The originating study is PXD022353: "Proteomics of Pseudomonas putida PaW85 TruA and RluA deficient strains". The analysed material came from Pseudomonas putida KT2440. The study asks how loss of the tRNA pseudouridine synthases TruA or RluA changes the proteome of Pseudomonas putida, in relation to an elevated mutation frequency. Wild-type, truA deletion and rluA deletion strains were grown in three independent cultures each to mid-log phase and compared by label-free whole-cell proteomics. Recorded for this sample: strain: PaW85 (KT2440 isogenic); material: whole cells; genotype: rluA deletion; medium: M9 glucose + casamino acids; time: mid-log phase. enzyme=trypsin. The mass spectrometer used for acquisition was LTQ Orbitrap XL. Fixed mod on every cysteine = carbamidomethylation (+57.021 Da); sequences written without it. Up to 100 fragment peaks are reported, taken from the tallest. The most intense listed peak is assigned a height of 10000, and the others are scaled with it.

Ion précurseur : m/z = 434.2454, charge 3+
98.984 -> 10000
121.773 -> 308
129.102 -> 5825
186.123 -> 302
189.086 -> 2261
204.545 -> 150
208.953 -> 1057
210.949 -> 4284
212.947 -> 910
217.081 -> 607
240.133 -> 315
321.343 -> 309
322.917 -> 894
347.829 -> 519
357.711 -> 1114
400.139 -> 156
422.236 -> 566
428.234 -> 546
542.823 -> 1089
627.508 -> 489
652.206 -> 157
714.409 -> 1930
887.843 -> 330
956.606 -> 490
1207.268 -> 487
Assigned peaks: 714.409 y7 | 357.711 y7++ | 542.823 y11++ | 217.081 b2 | 129.102 y1-H2O | 189.086 a2 | 428.234 precursor-H2O+++
Matches:
#1 SEKGGKPSGKPTK | 0.60